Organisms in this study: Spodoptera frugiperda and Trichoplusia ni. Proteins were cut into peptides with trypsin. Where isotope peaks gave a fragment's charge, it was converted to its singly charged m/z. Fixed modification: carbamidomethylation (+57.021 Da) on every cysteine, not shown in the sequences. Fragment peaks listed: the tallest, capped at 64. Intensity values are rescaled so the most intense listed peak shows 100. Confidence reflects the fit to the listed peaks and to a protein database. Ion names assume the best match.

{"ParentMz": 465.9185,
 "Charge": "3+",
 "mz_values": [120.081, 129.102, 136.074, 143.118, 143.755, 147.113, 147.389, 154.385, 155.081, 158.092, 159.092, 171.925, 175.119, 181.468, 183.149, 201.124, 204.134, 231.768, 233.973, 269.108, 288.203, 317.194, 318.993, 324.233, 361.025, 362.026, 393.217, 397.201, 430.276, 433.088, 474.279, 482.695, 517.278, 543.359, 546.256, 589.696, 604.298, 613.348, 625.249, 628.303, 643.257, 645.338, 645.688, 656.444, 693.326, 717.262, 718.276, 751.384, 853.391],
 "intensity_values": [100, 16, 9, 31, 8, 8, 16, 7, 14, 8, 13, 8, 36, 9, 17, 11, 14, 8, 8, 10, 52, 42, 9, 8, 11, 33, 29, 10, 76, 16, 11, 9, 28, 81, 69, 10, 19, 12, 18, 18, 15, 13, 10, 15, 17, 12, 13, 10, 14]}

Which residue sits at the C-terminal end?
Arginine, i.e. R.

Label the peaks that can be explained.
- 543.359: y5+
- 430.276: y4+
- 317.194: y3+
- 175.119: y1+
- 625.249: b6-H2O+
- 656.444: y6+
- 643.257: b6+
- 853.391: b8+
- 269.108: b2+
- 158.092: y1-NH3+

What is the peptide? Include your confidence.
MHDGTTPLILAAR
Reliability: almost certain
Runners-up: n/a

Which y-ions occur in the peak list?
y1, y3, y4, y5 and y6.

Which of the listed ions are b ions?
b2, b6 and b8.